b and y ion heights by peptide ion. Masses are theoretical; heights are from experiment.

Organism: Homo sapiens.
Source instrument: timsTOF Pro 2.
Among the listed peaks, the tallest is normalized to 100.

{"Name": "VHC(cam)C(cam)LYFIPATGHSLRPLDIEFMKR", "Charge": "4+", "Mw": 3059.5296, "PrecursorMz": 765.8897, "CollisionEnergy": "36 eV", "masses": [417.175, 490.710, 557.196, 581.323, 652.861, 670.280, 709.403, 752.919, 821.448, 823.449, 833.343, 849.959, 900.483, 936.001, 980.412, 984.528, 1041.070, 1093.496, 1114.604, 1148.613, 1196.136, 1252.678], "heights": [12, 43, 50, 76, 54, 39, 90, 70, 88, 46, 40, 30, 39, 64, 93, 100, 27, 15, 13, 30, 25, 62], "ann": ["b6++", "b7++", "b4", "y4", "y10++", "b5", "y11++", "y12++", "y13++", "y6", "b6", "y14++", "y15++", "y16++", "b7", "y17++", "y18++", "b8", "y19++", "y9", "y20++", "y21++"]}

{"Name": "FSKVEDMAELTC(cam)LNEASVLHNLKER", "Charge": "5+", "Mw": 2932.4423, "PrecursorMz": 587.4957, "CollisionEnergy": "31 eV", "masses": [398.725, 419.194, 432.257, 455.267, 462.271, 519.234, 545.341, 548.317, 583.836, 648.357, 659.383, 705.378, 706.341, 761.920, 796.442, 837.381, 892.460, 908.418, 1008.595, 1037.461, 1095.627, 1166.664, 1251.604], "heights": [14, 40, 76, 76, 82, 57, 43, 36, 100, 33, 75, 49, 53, 31, 15, 14, 58, 17, 83, 46, 61, 36, 44], "ann": ["y6++", "b7++", "y3", "y7++", "b4", "b9++", "y4", "y9++", "y10++", "y11++", "y5", "y12++", "b6", "y13++", "y6", "b7", "y15++", "b8", "y8", "b9", "y9", "y10", "b22++"]}

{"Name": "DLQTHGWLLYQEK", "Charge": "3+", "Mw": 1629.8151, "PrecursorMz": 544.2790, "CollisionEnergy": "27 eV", "masses": [567.277, 587.306, 595.283, 614.311, 652.305, 680.361, 701.859, 793.445, 838.384, 951.468, 1036.546], "heights": [34, 76, 100, 71, 84, 75, 63, 47, 17, 14, 13], "ann": ["y4", "y9++", "b5", "b10++", "b6", "y5", "y11++", "y6", "b7", "b8", "y8"]}

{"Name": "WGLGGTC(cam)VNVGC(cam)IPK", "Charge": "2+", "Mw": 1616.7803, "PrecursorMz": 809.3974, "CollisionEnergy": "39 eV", "masses": [244.108, 244.166, 357.192, 357.250, 414.214, 471.235, 517.280, 572.283, 574.302, 673.370, 732.313, 787.413, 831.382, 886.482, 945.425, 1044.493, 1046.512, 1101.515, 1147.560, 1204.581, 1261.545, 1261.603, 1374.629, 1374.687, 1431.708], "heights": [37, 50, 35, 6, 20, 38, 22, 11, 100, 35, 10, 63, 31, 23, 38, 18, 46, 39, 20, 5, 17, 53, 35, 6, 24], "ann": ["b2", "y2", "b3", "y3", "b4", "b5", "y4", "b6", "y5", "y6", "b7", "y7", "b8", "y8", "b9", "b10", "y9", "b11", "y10", "y11", "b12", "y12", "b13", "y13", "y14"]}

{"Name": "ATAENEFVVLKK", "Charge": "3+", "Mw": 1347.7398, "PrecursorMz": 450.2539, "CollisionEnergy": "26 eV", "masses": [244.129, 275.208, 388.292, 431.773, 487.215, 487.360, 488.795, 586.429, 588.835, 616.257, 733.497, 862.540, 976.583, 1105.625], "heights": [9, 18, 20, 62, 24, 100, 39, 42, 15, 20, 24, 19, 43, 28], "ann": ["b3", "y2", "y3", "y7++", "b5", "y4", "y8++", "y5", "y10++", "b6", "y6", "y7", "y8", "y9"]}

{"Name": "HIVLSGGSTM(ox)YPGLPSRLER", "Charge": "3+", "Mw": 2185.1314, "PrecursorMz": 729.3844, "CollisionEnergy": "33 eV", "masses": [463.303, 718.372, 862.425, 918.967, 927.537, 968.501, 1024.590, 1025.043], "heights": [9, 63, 59, 72, 9, 42, 9, 100], "ann": ["b4", "y12++", "y16++", "y17++", "y8", "y18++", "y9", "y19++"]}

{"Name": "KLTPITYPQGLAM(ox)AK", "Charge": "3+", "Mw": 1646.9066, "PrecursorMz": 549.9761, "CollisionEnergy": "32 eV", "masses": [327.713, 343.234, 365.185, 367.697, 436.222, 440.287, 606.328, 654.419, 734.387, 817.482, 831.439], "heights": [100, 48, 11, 57, 39, 25, 56, 13, 26, 53, 42], "ann": ["b6++", "b3", "y3", "y7++", "y4", "b4", "y6", "b6", "y7", "b7", "y8"]}

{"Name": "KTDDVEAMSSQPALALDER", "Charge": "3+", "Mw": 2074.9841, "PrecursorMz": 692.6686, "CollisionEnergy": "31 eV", "masses": [304.162, 344.661, 358.701, 380.180, 419.188, 442.745, 445.700, 460.204, 489.216, 532.273, 532.732, 559.272, 596.761, 603.310, 645.288, 659.327, 680.806, 688.315, 716.394, 759.352, 759.367, 787.431, 884.484, 886.922, 890.392, 977.424, 1064.456, 1099.574, 1186.606, 1192.515], "heights": [48, 12, 23, 12, 14, 56, 36, 16, 21, 71, 19, 5, 10, 38, 22, 24, 25, 34, 29, 37, 20, 32, 100, 4, 25, 34, 4, 13, 5, 31], "ann": ["y2", "b6++", "y6++", "b7++", "y3", "y8++", "b8++", "b4", "b9++", "y4", "b10++", "b5", "b11++", "y5", "b12++", "y12++", "b13++", "b6", "y6", "b7", "y14++", "y7", "y8", "b17++", "b8", "b9", "b10", "y10", "y11", "b11"]}

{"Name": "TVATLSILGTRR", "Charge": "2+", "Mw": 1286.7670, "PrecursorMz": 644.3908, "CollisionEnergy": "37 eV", "masses": [175.119, 373.208, 489.289, 602.373, 715.457, 802.489, 1016.621, 1087.658, 1113.663], "heights": [61, 16, 23, 56, 20, 20, 25, 100, 21], "ann": ["y1", "b4", "y4", "y5", "y6", "y7", "y9", "y10", "b11"]}

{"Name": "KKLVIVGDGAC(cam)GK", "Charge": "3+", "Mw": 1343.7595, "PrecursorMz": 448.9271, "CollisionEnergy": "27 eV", "masses": [257.197, 291.721, 341.255, 364.165, 370.281, 435.202, 469.350, 492.223, 582.434, 607.250, 664.272, 763.340, 876.424], "heights": [21, 45, 28, 48, 34, 29, 58, 28, 89, 26, 100, 11, 14], "ann": ["b2", "b5++", "b6++", "y3", "b3", "y4", "b4", "y5", "b5", "y6", "y7", "y8", "y9"]}

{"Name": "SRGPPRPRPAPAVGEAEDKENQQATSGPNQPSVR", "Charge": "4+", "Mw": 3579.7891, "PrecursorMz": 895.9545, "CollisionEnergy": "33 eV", "masses": [586.331, 748.421, 797.426, 870.935, 941.480, 1113.565, 1483.725], "heights": [43, 88, 47, 53, 22, 100, 20], "ann": ["y5", "b7", "y7", "y16++", "y9", "y11", "y14"]}

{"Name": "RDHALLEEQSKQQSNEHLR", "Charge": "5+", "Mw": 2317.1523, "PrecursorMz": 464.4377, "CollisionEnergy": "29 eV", "masses": [272.135, 277.656, 288.203, 297.161, 409.194, 418.225, 425.262, 480.231, 554.305, 593.315, 613.815, 668.347, 755.379, 883.438, 1011.497], "heights": [64, 49, 100, 98, 11, 24, 81, 11, 72, 43, 87, 62, 47, 11, 26], "ann": ["b2", "y4++", "y2", "b5++", "b3", "b7++", "y3", "b4", "y4", "b5", "y10++", "y5", "y6", "y7", "y8"]}

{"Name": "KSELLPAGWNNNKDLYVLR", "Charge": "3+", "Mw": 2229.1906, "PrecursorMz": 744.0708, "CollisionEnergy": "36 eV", "masses": [387.271, 453.774, 550.335, 567.817, 571.345, 624.838, 663.419, 739.435, 746.389, 796.456, 830.434, 886.976, 906.541, 943.518, 1008.039, 1051.555, 1134.627, 1659.860], "heights": [29, 82, 13, 34, 70, 30, 27, 13, 100, 13, 35, 57, 51, 17, 39, 42, 31, 12], "ann": ["y3", "y7++", "y4", "y9++", "b5", "y10++", "y5", "b7", "y12++", "b8", "y14++", "y15++", "y7", "y16++", "y17++", "y18++", "y9", "y14"]}